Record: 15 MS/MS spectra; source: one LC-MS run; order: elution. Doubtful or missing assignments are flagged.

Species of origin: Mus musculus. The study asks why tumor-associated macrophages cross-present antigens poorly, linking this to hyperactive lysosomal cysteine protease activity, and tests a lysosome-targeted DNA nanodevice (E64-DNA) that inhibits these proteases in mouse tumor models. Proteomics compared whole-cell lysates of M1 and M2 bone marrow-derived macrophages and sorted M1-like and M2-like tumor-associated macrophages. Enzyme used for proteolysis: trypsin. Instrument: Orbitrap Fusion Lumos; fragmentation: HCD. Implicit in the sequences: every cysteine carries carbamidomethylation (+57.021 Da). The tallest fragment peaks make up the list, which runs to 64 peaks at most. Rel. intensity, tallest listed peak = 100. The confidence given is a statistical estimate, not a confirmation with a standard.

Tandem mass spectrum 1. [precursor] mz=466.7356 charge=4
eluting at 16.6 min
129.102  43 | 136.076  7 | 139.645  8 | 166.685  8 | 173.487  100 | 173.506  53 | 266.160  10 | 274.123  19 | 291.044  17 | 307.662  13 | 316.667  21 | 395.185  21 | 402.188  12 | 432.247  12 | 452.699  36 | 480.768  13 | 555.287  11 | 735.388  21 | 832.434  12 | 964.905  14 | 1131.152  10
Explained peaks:
| m/z | ion |
|---|---|
| 129.102 | y1-18 |
| 266.160 | y2-18 |
| 274.123 | b6(2+) |
| 395.185 | b8(2+) |
| 432.247 | y7(2+) |
| 452.699 | b9(2+) |
| 480.768 | y8(2+) |
| 735.388 | y6 |
Suggested sequence: HGAHGSLEDPKNVTHHK
Assignment confidence: 0.90
Alternatives: -
Theoretical neutral mass: 1862.9136 Da; Precursor error: -0.2 ppm; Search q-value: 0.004; Protein match: Ubiquitin-associated domain-containing protein 1 (Ubac1, Q8VDI7); Measured neutral mass: 1862.913 Da

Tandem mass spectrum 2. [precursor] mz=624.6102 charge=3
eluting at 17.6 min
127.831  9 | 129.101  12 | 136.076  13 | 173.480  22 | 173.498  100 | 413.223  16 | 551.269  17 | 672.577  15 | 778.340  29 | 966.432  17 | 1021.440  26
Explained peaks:
| m/z | ion |
|---|---|
| 129.101 | y1-18 |
| 136.076 | imm Y |
| 413.223 | b3 |
| 551.269 | y5 |
| 778.340 | b6 |
| 966.432 | y8 |
| 1021.440 | b8 |
Suggested sequence: RQQYSDQDYHSSTEK
Assignment confidence: 0.90
Alternatives: -
Theoretical neutral mass: 1870.8082 Da; Precursor error: +0.3 ppm; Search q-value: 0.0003; Protein match: Tight junction protein 2 (Tjp2, Q9Z0U1); Measured neutral mass: 1870.809 Da

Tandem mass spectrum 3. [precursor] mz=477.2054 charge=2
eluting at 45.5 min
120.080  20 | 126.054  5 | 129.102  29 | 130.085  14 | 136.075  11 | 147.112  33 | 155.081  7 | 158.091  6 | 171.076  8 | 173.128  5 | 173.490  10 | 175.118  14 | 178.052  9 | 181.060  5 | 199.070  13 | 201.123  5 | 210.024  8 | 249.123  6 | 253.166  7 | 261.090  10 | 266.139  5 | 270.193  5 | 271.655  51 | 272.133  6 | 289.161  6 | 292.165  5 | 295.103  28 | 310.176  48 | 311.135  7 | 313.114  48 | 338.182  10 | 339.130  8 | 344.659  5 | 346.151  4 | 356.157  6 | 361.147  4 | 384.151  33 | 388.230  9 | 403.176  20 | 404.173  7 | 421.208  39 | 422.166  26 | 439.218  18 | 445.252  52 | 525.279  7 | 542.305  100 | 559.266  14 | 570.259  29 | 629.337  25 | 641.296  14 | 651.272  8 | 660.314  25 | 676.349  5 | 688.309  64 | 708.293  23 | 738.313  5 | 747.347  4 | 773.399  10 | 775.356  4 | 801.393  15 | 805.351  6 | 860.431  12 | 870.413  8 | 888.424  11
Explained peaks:
| m/z | ion |
|---|---|
| 129.102 | y1-18 |
| 130.085 | y1-17 |
| 136.075 | imm Y |
| 147.112 | y1 |
| 171.076 | a2 |
| 181.060 | b2-18 |
| 199.070 | b2 |
| 292.165 | y2-18 |
| 295.103 | b3-18 |
| 310.176 | y2 |
| 313.114 | b3 |
| 356.157 | a4 |
| 384.151 | b4 |
| 421.208 | y3-18 |
| 439.218 | y3 |
| 570.259 | y4 |
| 641.296 | y5 |
| 738.313 | y6-17 |
Suggested sequence: [-17.0265]-QSNAMEYK
Assignment confidence: 0.99
Alternatives: -
Theoretical neutral mass: 952.3960 Da; Precursor error: +0.2 ppm; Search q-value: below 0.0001; Protein match: Calnexin (Canx, P35564); Measured neutral mass: 952.396 Da

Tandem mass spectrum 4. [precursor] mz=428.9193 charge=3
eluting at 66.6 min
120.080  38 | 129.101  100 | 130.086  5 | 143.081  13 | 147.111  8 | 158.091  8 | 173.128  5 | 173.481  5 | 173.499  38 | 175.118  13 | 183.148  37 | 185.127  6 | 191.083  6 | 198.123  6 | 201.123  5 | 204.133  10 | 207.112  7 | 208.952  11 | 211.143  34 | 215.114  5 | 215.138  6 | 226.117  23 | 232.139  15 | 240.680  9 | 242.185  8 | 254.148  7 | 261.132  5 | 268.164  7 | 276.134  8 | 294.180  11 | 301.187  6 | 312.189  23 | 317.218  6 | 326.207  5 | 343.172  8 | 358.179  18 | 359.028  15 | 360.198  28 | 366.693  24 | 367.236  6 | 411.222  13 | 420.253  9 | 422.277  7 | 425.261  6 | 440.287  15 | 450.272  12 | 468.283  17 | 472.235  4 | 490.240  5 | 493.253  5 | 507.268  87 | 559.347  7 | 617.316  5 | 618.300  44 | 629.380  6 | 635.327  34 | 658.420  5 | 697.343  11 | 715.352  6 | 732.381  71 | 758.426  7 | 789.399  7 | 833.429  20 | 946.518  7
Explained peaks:
| m/z | ion |
|---|---|
| 120.080 | imm F |
| 158.091 | y1-17 |
| 175.118 | y1 |
| 183.148 | internal-PL-28 |
| 198.123 | internal-PQ-28 |
| 211.143 | internal-PL |
| 215.114 | y2-17 |
| 215.138 | internal-LT |
| 226.117 | internal-PQ |
| 232.139 | y2 |
| 242.185 | b2 |
| 276.134 | internal-QF |
| 294.180 | internal-PLT-18 |
| 312.189 | internal-PLT |
| 343.172 | y3-17 |
| 358.179 | y6-17(2+) |
| 360.198 | y3 |
| 366.693 | y6(2+) |
| 440.287 | internal-KPLT |
| 490.240 | y4-17 |
| 507.268 | y4 |
| 618.300 | y5-17 |
| 635.327 | y5 |
| 715.352 | y6-17 |
| 732.381 | y6 |
| 833.429 | y7 |
| 946.518 | y8 |
Suggested sequence: IKPLTPQFQGR
Assignment confidence: 0.99
Alternatives: -
Theoretical neutral mass: 1283.7350 Da; Precursor error: +0.8 ppm; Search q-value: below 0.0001; Protein match: Integrin alpha-L (Itgal, P24063); Measured neutral mass: 1283.736 Da

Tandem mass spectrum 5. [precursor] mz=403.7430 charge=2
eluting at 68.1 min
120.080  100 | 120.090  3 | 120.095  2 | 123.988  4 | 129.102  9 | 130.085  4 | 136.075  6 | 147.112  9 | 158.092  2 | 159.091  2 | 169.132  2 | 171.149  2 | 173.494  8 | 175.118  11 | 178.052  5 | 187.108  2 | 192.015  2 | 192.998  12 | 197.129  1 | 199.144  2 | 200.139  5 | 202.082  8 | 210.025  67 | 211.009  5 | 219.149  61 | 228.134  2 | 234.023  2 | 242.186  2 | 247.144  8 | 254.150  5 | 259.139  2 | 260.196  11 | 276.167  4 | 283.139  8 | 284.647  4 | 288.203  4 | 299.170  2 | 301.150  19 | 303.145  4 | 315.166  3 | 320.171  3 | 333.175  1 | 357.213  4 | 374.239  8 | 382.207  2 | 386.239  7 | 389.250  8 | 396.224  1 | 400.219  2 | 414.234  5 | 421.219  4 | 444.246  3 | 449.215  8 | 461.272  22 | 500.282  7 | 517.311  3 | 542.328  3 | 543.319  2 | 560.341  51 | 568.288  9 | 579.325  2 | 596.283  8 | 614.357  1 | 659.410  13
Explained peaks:
| m/z | ion |
|---|---|
| 120.080 | imm F |
| 129.102 | y1-18 |
| 130.085 | y1-17 |
| 147.112 | y1 |
| 171.149 | internal-VV-28 |
| 187.108 | internal-VS |
| 199.144 | internal-VV |
| 200.139 | internal-NL-28 |
| 202.082 | internal-SN |
| 219.149 | a2 |
| 228.134 | internal-NL |
| 242.186 | y2-18 |
| 247.144 | b2 |
| 260.196 | y2 |
| 283.139 | internal-VSN-18 |
| 301.150 | internal-VSN |
| 315.166 | internal-SNL |
| 357.213 | y3-17 |
| 374.239 | y3 |
| 400.219 | internal-VVSN |
| 414.234 | internal-VSNL |
| 444.246 | y4-17 |
| 461.272 | y4 |
| 542.328 | y5-18 |
| 543.319 | y5-17 |
| 560.341 | y5 |
| 659.410 | y6 |
Suggested sequence: FVVSNLK
Assignment confidence: 0.99
Alternatives: -
Theoretical neutral mass: 805.4698 Da; Precursor error: +2.1 ppm; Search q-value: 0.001; Protein match: Interferon-induced 35 kDa protein homolog (Ifi35, Q9D8C4); Measured neutral mass: 805.471 Da

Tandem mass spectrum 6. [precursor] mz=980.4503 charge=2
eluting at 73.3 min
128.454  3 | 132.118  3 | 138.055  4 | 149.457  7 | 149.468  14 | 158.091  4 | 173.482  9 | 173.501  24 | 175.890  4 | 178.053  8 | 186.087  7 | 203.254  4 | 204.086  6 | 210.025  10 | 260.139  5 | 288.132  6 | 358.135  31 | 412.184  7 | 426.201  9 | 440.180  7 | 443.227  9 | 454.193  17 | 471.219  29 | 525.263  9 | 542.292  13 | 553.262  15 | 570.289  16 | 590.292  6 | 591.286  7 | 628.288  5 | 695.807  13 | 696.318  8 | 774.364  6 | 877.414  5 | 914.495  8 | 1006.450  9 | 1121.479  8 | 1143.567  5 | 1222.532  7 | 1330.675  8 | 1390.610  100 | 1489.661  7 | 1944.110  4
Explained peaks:
| m/z | ion |
|---|---|
| 158.091 | a2 |
| 186.087 | b2 |
| 358.135 | b4 |
| 443.227 | a5 |
| 454.193 | b5-17 |
| 471.219 | b5 |
| 542.292 | a6 |
| 553.262 | b6-17 |
| 570.289 | b6 |
| 590.292 | y6 |
| 695.807 | y14(2+) |
| 877.414 | y9 |
| 1006.450 | y10 |
| 1121.479 | y11 |
| 1222.532 | y12 |
| 1390.610 | y14 |
| 1489.661 | y15 |
Suggested sequence: NAGDLVPATDETADAESGAR
Assignment confidence: 0.90
Alternatives: -
Theoretical neutral mass: 1958.8817 Da; Precursor error: +2.2 ppm; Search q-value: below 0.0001; Protein match: CDKN2A-interacting protein (Cdkn2aip, Q8BI72); Measured neutral mass: 1958.886 Da

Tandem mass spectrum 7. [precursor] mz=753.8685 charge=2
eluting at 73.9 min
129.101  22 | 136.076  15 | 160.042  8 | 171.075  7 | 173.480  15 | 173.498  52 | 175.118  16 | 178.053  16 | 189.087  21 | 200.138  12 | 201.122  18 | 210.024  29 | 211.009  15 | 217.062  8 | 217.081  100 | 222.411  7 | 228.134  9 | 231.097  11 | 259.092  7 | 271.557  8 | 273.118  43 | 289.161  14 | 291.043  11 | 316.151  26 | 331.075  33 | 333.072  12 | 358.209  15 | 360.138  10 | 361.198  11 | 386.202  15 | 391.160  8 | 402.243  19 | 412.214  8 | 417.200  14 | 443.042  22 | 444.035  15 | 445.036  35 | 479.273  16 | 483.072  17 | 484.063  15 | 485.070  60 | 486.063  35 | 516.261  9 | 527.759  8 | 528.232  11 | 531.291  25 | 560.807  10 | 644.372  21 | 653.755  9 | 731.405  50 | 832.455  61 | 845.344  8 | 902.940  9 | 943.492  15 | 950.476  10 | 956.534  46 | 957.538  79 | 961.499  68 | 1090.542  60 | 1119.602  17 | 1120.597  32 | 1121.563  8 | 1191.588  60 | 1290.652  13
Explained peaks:
| m/z | ion |
|---|---|
| 175.118 | y1 |
| 189.087 | a2 |
| 200.138 | internal-IN-28 |
| 201.122 | internal-VT |
| 217.081 | b2 |
| 228.134 | internal-IN |
| 231.097 | internal-TE |
| 259.092 | internal-EE |
| 289.161 | y2 |
| 316.151 | b3 |
| 360.138 | internal-TEE |
| 402.243 | y3 |
| 417.200 | b4 |
| 528.232 | b5-18 |
| 531.291 | y4 |
| 644.372 | y5 |
| 731.405 | y6 |
| 832.455 | y7 |
| 845.344 | b8-18 |
| 943.492 | y8-18 |
| 961.499 | y8 |
| 1090.542 | y9 |
| 1191.588 | y10 |
| 1290.652 | y11 |
Suggested sequence: SEVTEETSLEINR
Assignment confidence: 0.99
Alternatives: -
Theoretical neutral mass: 1505.7209 Da; Precursor error: +1.0 ppm; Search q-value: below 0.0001; Protein match: Interferon-activable protein 205-A (Ifi205a, Q8CGE8); Measured neutral mass: 1505.722 Da

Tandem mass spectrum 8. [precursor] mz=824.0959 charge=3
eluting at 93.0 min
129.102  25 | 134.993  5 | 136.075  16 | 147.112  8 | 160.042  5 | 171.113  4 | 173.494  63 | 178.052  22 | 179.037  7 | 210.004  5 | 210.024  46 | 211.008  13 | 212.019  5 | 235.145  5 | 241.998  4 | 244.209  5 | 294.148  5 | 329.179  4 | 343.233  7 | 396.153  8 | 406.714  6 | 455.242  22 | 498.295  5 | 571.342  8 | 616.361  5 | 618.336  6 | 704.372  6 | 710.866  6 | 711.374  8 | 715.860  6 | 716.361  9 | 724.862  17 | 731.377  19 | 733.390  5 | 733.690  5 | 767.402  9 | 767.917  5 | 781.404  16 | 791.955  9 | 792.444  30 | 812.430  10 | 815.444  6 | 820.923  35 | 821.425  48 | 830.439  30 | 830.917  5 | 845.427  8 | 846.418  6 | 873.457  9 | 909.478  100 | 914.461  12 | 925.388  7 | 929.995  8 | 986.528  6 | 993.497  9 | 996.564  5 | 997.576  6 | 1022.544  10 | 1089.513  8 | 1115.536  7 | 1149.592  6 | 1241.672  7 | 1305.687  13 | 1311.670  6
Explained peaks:
| m/z | ion |
|---|---|
| 406.714 | y7(2+) |
| 455.242 | y8(2+) |
| 715.860 | b13-18(2+) |
| 716.361 | b13-18(2+) M+1 |
| 724.862 | b13(2+) |
| 781.404 | b14(2+) |
| 812.430 | y7 |
| 820.923 | y15(2+) |
| 821.425 | y15(2+) M+1 |
| 830.439 | b7 |
| 909.478 | y8 |
Suggested sequence: KISSEVWPPAESHLPPESQPVR
Assignment confidence: 0.60
Alternatives: something else (confidence 0.40)
Measured neutral mass: 2469.266 Da

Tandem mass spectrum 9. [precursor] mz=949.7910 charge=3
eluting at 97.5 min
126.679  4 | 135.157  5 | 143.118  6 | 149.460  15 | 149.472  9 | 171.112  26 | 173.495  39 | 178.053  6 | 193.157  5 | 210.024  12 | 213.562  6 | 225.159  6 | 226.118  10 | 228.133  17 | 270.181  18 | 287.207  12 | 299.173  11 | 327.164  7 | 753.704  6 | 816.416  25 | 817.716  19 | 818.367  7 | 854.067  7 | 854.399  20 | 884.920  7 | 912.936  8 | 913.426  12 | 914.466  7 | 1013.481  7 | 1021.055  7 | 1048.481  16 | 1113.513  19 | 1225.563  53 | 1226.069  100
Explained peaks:
| m/z | ion |
|---|---|
| 143.118 | a2 |
| 171.112 | b2 |
| 226.118 | internal-AGP |
| 270.181 | b3 |
| 816.416 | y8 |
| 912.936 | y17(2+) |
| 1048.481 | y20(2+) |
| 1225.563 | y23(2+) |
| 1226.069 | y23(2+) M+1 |
Suggested sequence: VAVQPQEAEAGPCETHDLVGPELTSGR
Assignment confidence: 0.60
Alternatives: something else (confidence 0.40)
Measured neutral mass: 2846.351 Da

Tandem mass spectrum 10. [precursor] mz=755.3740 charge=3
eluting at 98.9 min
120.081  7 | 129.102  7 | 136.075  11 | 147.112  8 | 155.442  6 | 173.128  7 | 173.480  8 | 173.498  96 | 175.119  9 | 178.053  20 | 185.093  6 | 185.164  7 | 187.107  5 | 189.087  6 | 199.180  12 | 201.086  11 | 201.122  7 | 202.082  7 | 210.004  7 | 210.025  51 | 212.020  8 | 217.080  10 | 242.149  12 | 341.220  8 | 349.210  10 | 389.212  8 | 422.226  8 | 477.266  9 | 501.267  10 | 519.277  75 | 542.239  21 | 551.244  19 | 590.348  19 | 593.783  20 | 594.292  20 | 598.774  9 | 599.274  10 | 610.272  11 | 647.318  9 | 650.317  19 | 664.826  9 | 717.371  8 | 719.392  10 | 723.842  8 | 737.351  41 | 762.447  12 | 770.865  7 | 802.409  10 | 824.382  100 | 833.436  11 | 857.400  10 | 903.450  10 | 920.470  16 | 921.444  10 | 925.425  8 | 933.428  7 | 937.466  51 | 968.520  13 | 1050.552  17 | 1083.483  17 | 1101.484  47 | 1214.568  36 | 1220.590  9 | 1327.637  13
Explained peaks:
| m/z | ion |
|---|---|
| 129.102 | y1-18 |
| 147.112 | y1 |
| 173.128 | internal-LS-28 |
| 185.093 | internal-PS |
| 189.087 | a2 |
| 201.122 | internal-LS |
| 217.080 | b2 |
| 422.226 | y4 |
| 501.267 | y5-18 |
| 519.277 | y5 |
| 542.239 | b11-18(2+) |
| 551.244 | b11(2+) |
| 598.774 | b12-18(2+) |
| 599.274 | b12-17(2+) |
| 650.317 | y6 |
| 737.351 | y7 |
| 824.382 | y8 |
| 937.466 | y9 |
| 1050.552 | y10 |
| 1083.483 | b11-18 |
| 1101.484 | b11 |
| 1214.568 | b12 |
| 1327.637 | b13 |
Suggested sequence: TDLSSHSQTSGILLSSMPSTSK
Assignment confidence: 0.90
Alternatives: -
Theoretical neutral mass: 2263.1002 Da; Precursor error: -0.0 ppm; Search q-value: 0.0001; Protein match: Adhesion G protein-coupled receptor E1 (Adgre1, Q61549); Measured neutral mass: 2263.100 Da

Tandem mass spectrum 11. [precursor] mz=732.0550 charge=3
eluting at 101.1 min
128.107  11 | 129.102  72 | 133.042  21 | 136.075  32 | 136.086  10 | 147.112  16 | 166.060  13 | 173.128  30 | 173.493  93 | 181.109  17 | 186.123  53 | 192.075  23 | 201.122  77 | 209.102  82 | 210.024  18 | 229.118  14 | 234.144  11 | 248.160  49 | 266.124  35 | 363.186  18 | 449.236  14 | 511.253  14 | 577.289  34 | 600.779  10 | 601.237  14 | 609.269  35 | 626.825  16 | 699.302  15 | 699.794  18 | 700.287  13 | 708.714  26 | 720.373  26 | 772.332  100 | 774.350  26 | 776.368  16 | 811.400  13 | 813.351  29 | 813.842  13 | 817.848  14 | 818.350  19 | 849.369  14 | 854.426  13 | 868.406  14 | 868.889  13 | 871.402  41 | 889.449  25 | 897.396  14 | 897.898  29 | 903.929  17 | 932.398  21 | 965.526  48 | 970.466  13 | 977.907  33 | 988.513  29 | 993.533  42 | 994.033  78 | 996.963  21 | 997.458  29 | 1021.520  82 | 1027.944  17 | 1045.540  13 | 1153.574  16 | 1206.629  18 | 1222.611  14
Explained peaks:
| m/z | ion |
|---|---|
| 129.102 | y1-18 |
| 147.112 | y1 |
| 181.109 | a2 |
| 209.102 | b2 |
| 248.160 | y2 |
| 266.124 | b3 |
| 363.186 | y3 |
| 511.253 | internal-PGLEGG |
| 776.368 | b9 |
| 889.449 | b10 |
| 988.513 | b11 |
| 993.533 | y20(2+) |
| 994.033 | y20(2+) M+1 |
| 1021.520 | y9 |
| 1045.540 | b12 |
| 1206.629 | y11 |
Suggested sequence: AHGPGLEGGLVGKPAEFTIDTK
Assignment confidence: 0.90
Alternatives: -
Theoretical neutral mass: 2193.1430 Da; Precursor error: +0.1 ppm; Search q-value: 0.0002; Protein match: Filamin-B (Flnb, Q80X90); Measured neutral mass: 2193.143 Da

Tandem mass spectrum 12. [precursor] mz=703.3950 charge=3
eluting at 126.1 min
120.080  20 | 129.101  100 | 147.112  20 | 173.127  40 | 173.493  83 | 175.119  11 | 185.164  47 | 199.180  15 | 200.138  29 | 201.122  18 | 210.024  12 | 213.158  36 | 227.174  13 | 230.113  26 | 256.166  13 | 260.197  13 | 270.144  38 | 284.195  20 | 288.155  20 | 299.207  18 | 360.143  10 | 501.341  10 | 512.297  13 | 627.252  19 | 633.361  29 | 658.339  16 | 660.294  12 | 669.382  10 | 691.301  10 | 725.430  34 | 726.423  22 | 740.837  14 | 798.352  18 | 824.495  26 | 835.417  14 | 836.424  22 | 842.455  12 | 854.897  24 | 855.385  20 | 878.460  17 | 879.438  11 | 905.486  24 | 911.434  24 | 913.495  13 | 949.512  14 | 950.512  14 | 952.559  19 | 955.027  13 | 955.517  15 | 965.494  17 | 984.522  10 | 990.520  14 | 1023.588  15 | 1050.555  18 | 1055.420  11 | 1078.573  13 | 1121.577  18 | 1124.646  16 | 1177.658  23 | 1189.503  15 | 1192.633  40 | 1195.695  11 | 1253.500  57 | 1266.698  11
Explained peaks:
| m/z | ion |
|---|---|
| 129.101 | y1-18 |
| 147.112 | y1 |
| 200.138 | b2 |
| 256.166 | internal-LAA |
| 260.197 | y2 |
| 299.207 | b3 |
| 501.341 | y4 |
| 512.297 | y9(2+) |
| 658.339 | b6 |
| 669.382 | y13(2+) |
| 725.430 | y6 |
| 824.495 | y7 |
| 842.455 | b8 |
| 905.486 | y17(2+) |
| 913.495 | b9 |
| 952.559 | y8 |
| 955.027 | y18(2+) |
| 984.522 | b10 |
| 1023.588 | y9 |
| 1124.646 | y10 |
| 1177.658 | y11-18 |
| 1195.695 | y11 |
| 1266.698 | y12 |
Suggested sequence: AKVTEELAAATAQVSHLQLK
Assignment confidence: 0.99
Alternatives: -
Theoretical neutral mass: 2107.1637 Da; Precursor error: -0.3 ppm; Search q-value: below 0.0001; Protein match: FK506-binding protein 15 (Fkbp15, Q6P9Q6); Measured neutral mass: 2107.163 Da

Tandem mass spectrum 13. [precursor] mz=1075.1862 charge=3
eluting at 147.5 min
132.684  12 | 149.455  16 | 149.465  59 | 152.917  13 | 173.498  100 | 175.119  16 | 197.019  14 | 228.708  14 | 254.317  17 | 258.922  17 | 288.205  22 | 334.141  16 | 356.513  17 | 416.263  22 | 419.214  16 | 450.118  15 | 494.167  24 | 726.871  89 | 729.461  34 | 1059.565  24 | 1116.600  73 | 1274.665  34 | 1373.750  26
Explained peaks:
| m/z | ion |
|---|---|
| 175.119 | y1 |
| 288.205 | y2 |
| 334.141 | b3 |
| 416.263 | y3 |
| 494.167 | b4 |
| 729.461 | y6 |
| 1059.565 | y9 |
| 1116.600 | y10 |
| 1274.665 | y12 |
| 1373.750 | y13 |
Suggested sequence: FDACVADFPEKDCPVVVSAGNSELSLQLR
Assignment confidence: 0.90
Alternatives: -
Theoretical neutral mass: 3222.5325 Da; Precursor error: +1.3 ppm; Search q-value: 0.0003; Protein match: Sorting nexin-17 (Snx17, Q8BVL3); Measured neutral mass: 3222.537 Da

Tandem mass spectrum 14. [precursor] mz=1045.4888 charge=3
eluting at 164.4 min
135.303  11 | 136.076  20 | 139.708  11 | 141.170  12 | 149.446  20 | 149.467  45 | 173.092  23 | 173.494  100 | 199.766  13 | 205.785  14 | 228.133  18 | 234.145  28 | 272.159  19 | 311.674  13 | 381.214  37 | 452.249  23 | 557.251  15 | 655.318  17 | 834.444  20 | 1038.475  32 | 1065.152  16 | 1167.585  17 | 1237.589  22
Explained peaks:
| m/z | ion |
|---|---|
| 136.076 | imm Y |
| 173.092 | b2 |
| 234.145 | y2 |
| 272.159 | b3 |
| 381.214 | y3 |
| 452.249 | y4 |
| 1038.475 | y9 |
| 1237.589 | y11 |
Suggested sequence: TAVQPAVCQVIGMYDYTAQNDDELAFSK
Assignment confidence: 0.90
Alternatives: -
Theoretical neutral mass: 3133.4373 Da; Precursor error: +2.3 ppm; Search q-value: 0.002; Protein match: Intersectin-1 (Itsn1, Q9Z0R4); Measured neutral mass: 3133.445 Da

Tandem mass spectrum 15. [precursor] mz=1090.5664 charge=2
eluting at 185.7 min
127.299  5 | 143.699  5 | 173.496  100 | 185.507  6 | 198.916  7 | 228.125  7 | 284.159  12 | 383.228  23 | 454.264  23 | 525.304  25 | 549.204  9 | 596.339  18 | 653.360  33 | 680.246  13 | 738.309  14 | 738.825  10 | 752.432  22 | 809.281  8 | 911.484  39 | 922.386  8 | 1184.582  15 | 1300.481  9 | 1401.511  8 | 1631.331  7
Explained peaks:
| m/z | ion |
|---|---|
| 284.159 | b3 |
| 383.228 | b4 |
| 454.264 | b5 |
| 525.304 | b6 |
| 596.339 | b7 |
| 653.360 | b8 |
| 752.432 | b9 |
| 911.484 | y9 |
| 1184.582 | y12 |
Suggested sequence: [+42.0106]-AVAVAAAGVLMGSEPGPAEELAK
Assignment confidence: 0.90
Alternatives: -
Theoretical neutral mass: 2179.1195 Da; Precursor error: -0.6 ppm; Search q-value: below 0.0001; Protein match: ATP-dependent RNA helicase DHX8 (Dhx8, A2A4P0); Measured neutral mass: 2179.118 Da